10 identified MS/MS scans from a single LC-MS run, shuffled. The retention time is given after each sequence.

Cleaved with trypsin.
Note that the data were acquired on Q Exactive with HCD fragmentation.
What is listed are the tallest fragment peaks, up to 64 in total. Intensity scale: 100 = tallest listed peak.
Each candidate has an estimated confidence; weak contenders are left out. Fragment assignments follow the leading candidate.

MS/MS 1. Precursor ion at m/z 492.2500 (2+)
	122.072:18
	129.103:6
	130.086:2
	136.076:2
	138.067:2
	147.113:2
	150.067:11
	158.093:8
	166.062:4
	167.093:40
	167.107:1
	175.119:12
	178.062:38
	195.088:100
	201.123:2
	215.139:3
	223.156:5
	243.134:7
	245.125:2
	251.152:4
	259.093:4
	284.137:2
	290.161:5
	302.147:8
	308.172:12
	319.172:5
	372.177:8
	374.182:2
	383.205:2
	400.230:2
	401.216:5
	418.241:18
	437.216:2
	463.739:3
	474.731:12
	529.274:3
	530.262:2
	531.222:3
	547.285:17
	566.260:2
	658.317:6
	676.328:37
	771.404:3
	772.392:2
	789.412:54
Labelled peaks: 195.088 is b2, 789.412 is y7, 167.093 is a2, 676.328 is y6, 418.241 is y4, 547.285 is y5, 175.119 is y1, 308.172 is b3, 302.147 is y3-NH3, 372.177 is LEE internal, 158.093 is y1-NH3, 243.134 is LE internal, 658.317 is y6-H2O, 223.156 is HL-CO internal, 319.172 is y3, 401.216 is y4-NH3, 290.161 is b3-H2O, 251.152 is HL internal, 259.093 is EE internal, 463.739 is y8++, 529.274 is y5-H2O, 771.404 is y7-H2O, 215.139 is LE-CO internal, 245.125 is y2-NH3, 772.392 is y7-NH3, 566.260 is b5, 530.262 is y5-NH3, 437.216 is b4, 400.230 is y4-H2O
Sequences that fit: {"GHLEEVGSR": "99%"}
tR = 23.3 min

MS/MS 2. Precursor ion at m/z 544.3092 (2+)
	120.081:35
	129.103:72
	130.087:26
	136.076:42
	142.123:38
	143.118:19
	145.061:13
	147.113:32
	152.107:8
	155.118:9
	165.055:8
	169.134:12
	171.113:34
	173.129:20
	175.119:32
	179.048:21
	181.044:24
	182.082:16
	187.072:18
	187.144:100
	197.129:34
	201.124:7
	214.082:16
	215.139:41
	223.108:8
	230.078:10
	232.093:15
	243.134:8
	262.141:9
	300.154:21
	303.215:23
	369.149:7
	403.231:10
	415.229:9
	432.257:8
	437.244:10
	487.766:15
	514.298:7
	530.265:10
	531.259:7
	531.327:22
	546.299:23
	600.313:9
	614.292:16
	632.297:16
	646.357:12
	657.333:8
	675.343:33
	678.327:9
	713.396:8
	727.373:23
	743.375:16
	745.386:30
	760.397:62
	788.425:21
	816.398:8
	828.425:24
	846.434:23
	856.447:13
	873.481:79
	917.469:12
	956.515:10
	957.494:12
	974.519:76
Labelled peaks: 187.144 is a2, 873.481 is y7, 129.103 is y1-H2O, 760.397 is y6, 215.139 is b2, 197.129 is b2-H2O, 147.113 is y1, 130.087 is y1-NH3, 531.327 is y4, 743.375 is y6-NH3, 487.766 is y8++, 856.447 is y7-NH3, 646.357 is y5, 957.494 is y8-NH3, 437.244 is y7++, 956.515 is y8-H2O, 230.078 is ND internal, 262.141 is y2, 713.396 is b6, 514.298 is y4-NH3
Sequences that fit: {"ITLNDRLDK": "99%"}
tR = 37.1 min

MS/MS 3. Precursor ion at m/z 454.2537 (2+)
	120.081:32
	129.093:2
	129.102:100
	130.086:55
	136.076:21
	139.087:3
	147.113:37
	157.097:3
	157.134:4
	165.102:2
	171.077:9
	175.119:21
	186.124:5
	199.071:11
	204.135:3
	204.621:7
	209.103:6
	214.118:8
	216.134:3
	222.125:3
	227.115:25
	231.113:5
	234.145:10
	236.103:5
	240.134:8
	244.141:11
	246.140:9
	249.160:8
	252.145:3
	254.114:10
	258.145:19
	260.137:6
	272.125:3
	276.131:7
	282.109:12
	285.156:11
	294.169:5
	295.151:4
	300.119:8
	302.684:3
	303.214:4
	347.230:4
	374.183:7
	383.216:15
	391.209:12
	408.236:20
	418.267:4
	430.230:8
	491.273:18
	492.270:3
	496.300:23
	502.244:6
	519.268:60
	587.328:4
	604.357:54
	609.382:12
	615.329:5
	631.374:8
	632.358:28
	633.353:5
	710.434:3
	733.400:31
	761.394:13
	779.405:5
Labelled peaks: 129.102 is y1-H2O, 519.268 is b4, 130.086 is y1-NH3, 604.357 is a5, 147.113 is y1, 120.081 is imm(F), 733.400 is a6, 632.358 is b5, 227.115 is b2-NH3, 258.145 is y2-H2O, 491.273 is a4, 761.394 is b6, 391.209 is b3, 244.141 is b2, 374.183 is b3-NH3, 260.137 is b4++, 502.244 is b4-NH3, 615.329 is b5-NH3
Sequences that fit: {"SRFQLEK": "98%"}
tR = 29.3 min

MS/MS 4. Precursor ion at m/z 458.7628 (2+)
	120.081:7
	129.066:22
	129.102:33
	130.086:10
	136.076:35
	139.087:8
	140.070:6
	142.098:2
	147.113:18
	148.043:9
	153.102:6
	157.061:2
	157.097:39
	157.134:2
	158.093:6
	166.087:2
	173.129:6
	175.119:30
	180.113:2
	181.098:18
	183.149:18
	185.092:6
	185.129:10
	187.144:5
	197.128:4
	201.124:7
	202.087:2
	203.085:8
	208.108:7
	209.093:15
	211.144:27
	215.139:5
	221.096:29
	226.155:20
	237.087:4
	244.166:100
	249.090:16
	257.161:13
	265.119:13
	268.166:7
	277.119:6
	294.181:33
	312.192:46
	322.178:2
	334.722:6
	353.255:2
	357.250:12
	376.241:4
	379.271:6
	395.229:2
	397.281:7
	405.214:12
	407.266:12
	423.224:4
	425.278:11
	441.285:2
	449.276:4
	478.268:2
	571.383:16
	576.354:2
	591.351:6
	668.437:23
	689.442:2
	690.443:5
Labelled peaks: 244.166 is y2, 312.192 is TPL internal, 294.181 is TPL-H2O internal, 129.102 is y1-H2O, 221.096 is a2, 668.437 is y6, 226.155 is y2-H2O, 147.113 is y1, 571.383 is y5, 249.090 is b2, 357.250 is y3, 425.278 is PLTL internal, 130.086 is y1-NH3, 185.092 is b2-CH4SO, 334.722 is y6++, 376.241 is y7-H2O++, 395.229 is b4-CH4SO
Sequences that fit: {"M(ox)TPLTLPK": "99%"}
tR = 47.4 min

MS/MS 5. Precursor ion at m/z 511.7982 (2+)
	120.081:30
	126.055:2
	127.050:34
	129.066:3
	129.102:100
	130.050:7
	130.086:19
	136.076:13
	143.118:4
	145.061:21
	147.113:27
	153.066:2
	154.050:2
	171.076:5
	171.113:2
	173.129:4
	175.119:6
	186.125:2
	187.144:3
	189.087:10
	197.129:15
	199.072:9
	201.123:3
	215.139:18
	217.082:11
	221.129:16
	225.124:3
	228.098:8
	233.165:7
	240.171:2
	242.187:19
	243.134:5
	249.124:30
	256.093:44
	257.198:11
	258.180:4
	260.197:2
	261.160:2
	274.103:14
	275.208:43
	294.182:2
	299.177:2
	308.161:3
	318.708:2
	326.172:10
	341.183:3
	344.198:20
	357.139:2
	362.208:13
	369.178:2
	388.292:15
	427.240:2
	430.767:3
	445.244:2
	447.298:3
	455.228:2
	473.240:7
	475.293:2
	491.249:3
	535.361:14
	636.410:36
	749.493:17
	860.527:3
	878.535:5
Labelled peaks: 129.102 is y1-H2O, 256.093 is b3-H2O, 275.208 is y2, 636.410 is y5, 127.050 is b2-H2O, 249.124 is TF internal, 120.081 is imm(F), 147.113 is y1, 145.061 is b2, 344.198 is ITF-H2O internal, 130.086 is y1-NH3, 242.187 is IK internal, 215.139 is IT internal, 749.493 is y6, 221.129 is TF-CO internal, 197.129 is IT-H2O internal, 388.292 is y3, 274.103 is b3, 535.361 is y4, 362.208 is ITF internal, 257.198 is y2-H2O, 217.082 is SE internal, 189.087 is SE-CO internal, 199.072 is SE-H2O internal, 233.165 is FI-CO internal, 878.535 is y7, 243.134 is EI internal, 258.180 is y2-NH3, 187.144 is IT-CO internal, 430.767 is y7-H2O++, 860.527 is y7-H2O, 491.249 is EITF internal, 225.124 is EI-H2O internal, 475.293 is ITFI internal, 369.178 is b4-H2O, 318.708 is y5++, 261.160 is FI internal
Sequences that fit: {"GSEITFIKK": "99%"}
tR = 38.4 min

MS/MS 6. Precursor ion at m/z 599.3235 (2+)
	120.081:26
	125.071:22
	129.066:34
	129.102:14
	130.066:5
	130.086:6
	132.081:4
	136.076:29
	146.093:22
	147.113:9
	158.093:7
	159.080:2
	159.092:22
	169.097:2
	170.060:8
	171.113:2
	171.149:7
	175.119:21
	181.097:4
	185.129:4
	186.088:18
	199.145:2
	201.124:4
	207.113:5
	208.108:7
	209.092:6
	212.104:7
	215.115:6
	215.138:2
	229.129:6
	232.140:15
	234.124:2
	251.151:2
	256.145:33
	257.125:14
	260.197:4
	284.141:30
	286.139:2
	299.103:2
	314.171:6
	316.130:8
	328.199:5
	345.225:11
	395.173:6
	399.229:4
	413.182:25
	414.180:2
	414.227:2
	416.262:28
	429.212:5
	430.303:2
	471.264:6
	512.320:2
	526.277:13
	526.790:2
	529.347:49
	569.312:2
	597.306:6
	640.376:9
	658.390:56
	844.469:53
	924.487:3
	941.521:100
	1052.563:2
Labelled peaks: 941.521 is y8, 658.390 is y6, 844.469 is y7, 529.347 is y5, 129.066 is b2, 256.145 is PW-CO internal, 284.141 is PW internal, 416.262 is y4, 413.182 is PWE internal, 159.092 is imm(W), 175.119 is y1, 186.088 is GQ internal, 232.140 is y2, 257.125 is b3, 345.225 is y3, 640.376 is y6-H2O, 316.130 is WE internal, 158.093 is y1-NH3, 395.173 is PWE-H2O internal, 229.129 is a3, 597.306 is PWELA internal, 215.115 is y2-NH3, 314.171 is ELA internal, 471.264 is y8++, 328.199 is y3-NH3, 429.212 is WEL internal, 185.129 is LA internal, 924.487 is y8-NH3, 1052.563 is y9-NH3, 171.113 is LG internal, 512.320 is y5-NH3, 414.227 is y7-NH3++
Sequences that fit: {"AGQPWELALGR": "99%"}
tR = 70.4 min

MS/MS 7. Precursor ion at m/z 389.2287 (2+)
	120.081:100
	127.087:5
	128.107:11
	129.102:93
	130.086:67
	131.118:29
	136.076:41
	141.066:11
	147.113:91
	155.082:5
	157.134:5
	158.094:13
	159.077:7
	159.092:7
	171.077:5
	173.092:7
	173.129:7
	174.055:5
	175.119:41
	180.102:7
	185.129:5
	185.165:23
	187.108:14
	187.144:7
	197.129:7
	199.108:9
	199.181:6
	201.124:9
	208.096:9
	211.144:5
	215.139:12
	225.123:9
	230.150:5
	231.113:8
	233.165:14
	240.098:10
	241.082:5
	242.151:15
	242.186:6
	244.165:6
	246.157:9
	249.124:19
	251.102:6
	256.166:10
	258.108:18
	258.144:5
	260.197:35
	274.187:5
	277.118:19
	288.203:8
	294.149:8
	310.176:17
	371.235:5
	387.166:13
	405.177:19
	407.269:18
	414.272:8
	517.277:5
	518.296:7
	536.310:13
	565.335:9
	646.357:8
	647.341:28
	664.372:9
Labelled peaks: 120.081 is imm(F), 129.102 is y1-H2O, 147.113 is y1, 130.086 is y1-NH3, 260.197 is y2, 647.341 is y6-NH3, 405.177 is AGEF internal, 258.108 is AGE internal, 407.269 is y3, 242.151 is b3, 536.310 is y4, 240.098 is AGE-H2O internal, 664.372 is y6, 646.357 is y6-H2O, 518.296 is y4-H2O, 242.186 is y2-H2O, 185.129 is b2, 157.134 is a2
Sequences that fit: {"LAGEFLK": "99%"}
tR = 44.8 min

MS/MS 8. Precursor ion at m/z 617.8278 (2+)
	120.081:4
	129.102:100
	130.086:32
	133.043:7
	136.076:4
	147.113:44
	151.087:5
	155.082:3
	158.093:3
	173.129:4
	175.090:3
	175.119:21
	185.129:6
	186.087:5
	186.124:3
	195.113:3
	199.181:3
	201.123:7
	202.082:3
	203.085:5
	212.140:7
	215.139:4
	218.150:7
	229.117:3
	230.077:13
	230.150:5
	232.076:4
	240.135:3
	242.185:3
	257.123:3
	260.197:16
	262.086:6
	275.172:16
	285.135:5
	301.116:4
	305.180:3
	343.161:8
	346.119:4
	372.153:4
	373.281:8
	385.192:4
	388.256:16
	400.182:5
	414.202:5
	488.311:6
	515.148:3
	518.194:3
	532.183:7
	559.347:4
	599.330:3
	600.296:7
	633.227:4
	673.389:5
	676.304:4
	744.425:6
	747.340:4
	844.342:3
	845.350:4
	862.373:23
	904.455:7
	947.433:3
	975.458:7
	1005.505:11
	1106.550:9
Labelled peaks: 129.102 is y1-H2O, 147.113 is y1, 130.086 is y1-NH3, 862.373 is b8, 260.197 is y2, 1005.505 is y9, 1106.550 is y10, 373.281 is y3, 975.458 is b9, 212.140 is b2-H2O, 133.043 is imm(C(cam)), 904.455 is y8, 744.425 is y7, 488.311 is y4, 673.389 is y6, 230.150 is b2, 414.202 is NADL internal, 845.350 is b8-NH3, 346.119 is C(cam)AN internal, 301.116 is NAD internal, 372.153 is ANAD internal, 747.340 is b7, 676.304 is b6, 559.347 is y5, 242.185 is y2-H2O, 257.123 is ANA internal
Sequences that fit: {"KTTC(cam)ANADLLK": "99%"}
tR = 30.0 min

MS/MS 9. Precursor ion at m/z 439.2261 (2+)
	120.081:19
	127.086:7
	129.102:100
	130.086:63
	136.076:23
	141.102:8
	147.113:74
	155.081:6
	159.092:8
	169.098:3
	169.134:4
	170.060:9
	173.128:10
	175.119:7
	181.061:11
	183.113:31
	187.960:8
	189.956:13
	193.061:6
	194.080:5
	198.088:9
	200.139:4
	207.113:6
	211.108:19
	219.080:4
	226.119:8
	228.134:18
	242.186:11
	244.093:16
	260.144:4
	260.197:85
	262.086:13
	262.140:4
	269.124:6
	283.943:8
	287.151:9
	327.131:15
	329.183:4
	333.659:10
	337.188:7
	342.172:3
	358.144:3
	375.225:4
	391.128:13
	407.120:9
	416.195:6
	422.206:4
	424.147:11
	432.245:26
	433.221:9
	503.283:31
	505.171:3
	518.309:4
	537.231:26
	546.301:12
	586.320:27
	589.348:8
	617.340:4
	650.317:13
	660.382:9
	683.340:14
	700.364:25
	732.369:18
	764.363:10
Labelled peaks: 129.102 is y1-H2O, 260.197 is y2, 147.113 is y1, 130.086 is y1-NH3, 503.283 is y5, 586.320 is y6-CH4SO, 432.245 is y4, 700.364 is y7-CH4SO, 211.108 is b2-NH3, 228.134 is b2, 244.093 is AGD internal, 391.128 is M(ox)AGD internal, 650.317 is y6, 242.186 is y2-H2O, 764.363 is y7, 200.139 is a2, 375.225 is y3, 358.144 is b3-NH3
Sequences that fit: {"LNM(ox)AGDLK": "99%"}
Probable co-eluting peptide: FREIADK [z=2] - 262.140 is y2, 433.221 is b3, 546.301 is b4, 617.340 is b5, 732.369 is b6
tR = 25.5 min

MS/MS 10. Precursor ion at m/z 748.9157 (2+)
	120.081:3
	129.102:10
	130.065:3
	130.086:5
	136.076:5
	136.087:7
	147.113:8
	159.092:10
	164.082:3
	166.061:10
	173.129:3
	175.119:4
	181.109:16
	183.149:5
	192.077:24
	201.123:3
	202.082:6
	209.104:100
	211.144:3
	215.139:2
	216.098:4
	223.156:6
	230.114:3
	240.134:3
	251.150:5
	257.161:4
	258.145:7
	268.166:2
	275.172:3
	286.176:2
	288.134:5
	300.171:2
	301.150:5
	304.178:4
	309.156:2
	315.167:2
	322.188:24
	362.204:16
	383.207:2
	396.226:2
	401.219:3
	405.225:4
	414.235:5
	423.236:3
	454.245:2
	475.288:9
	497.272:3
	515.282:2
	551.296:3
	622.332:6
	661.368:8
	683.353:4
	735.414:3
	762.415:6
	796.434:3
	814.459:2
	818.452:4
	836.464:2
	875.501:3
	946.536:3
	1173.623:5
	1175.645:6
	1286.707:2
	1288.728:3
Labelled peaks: 209.104 is b2, 322.188 is b3, 181.109 is a2, 362.204 is y3, 159.092 is imm(W), 129.102 is y1-H2O, 475.288 is y4, 147.113 is y1, 661.368 is y5, 258.145 is y2-NH3, 1175.645 is y10, 762.415 is y6, 223.156 is HI-CO internal, 622.332 is b6, 301.150 is TQA internal, 414.235 is ITQA internal, 130.086 is y1-NH3, 288.134 is TW internal, 251.150 is HI internal, 818.452 is b8-H2O, 257.161 is y2-H2O, 216.098 is SQ internal, 304.178 is b3-H2O, 405.225 is b4-H2O, 275.172 is y2, 735.414 is b7, 946.536 is y8, 230.114 is TQ internal, 1288.728 is y11, 173.129 is LS-CO internal, 423.236 is b4, 551.296 is b5, 875.501 is y7, 401.219 is LTW internal, 201.123 is LS internal, 836.464 is b8, 300.171 is WL internal, 215.139 is IT internal, 383.207 is LTW-H2O internal, 268.166 is ALT-H2O internal, 286.176 is ALT internal
Sequences that fit: {"AHITQALTWLSQK": "99%"}
tR = 67.0 min